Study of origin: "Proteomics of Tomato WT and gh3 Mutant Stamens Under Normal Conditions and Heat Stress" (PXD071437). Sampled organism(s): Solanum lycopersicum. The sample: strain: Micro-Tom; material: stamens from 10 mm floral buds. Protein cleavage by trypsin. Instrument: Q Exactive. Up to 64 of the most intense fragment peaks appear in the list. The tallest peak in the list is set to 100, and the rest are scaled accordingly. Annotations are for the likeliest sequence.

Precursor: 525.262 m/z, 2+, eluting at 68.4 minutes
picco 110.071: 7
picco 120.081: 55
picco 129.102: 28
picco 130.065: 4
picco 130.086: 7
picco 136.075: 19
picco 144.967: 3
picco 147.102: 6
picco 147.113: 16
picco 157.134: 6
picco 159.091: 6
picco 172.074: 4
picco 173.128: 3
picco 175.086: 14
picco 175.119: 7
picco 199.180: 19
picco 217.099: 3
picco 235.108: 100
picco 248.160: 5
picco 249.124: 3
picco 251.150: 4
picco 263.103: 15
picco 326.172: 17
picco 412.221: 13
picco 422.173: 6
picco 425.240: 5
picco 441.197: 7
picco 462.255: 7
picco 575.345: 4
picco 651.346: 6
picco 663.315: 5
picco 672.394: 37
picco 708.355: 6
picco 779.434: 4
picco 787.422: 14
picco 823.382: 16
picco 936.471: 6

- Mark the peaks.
  Imm-F at 120.081 | y1-H2O at 129.102 | y1-NH3 at 130.086 | y1 at 147.113 | a2 at 235.108 | y2 at 248.160 | b2 at 263.103 | internal-DPL at 326.172 | internal-PLDV at 425.240 | internal-DPLD at 441.197 | y4 at 462.255 | y5 at 575.345 | y6 at 672.394 | y7 at 787.422

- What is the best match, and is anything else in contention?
  - DFDPLDVTK [99%]

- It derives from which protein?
  Catalase isozyme 1 (CAT1, P30264), residues 283 to 291 (other genes whose proteins hold it: 6).

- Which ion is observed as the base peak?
  m/z: 235.108 | Ion: a2 | Description: the first 2 residues (DF), charge 1+, minus CO

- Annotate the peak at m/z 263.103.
  m/z 263.103 is labelled b2, which refers to the first 2 residues (DF), charge 1+.

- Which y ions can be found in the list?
  y1, y2, y4, y5, y6 and y7.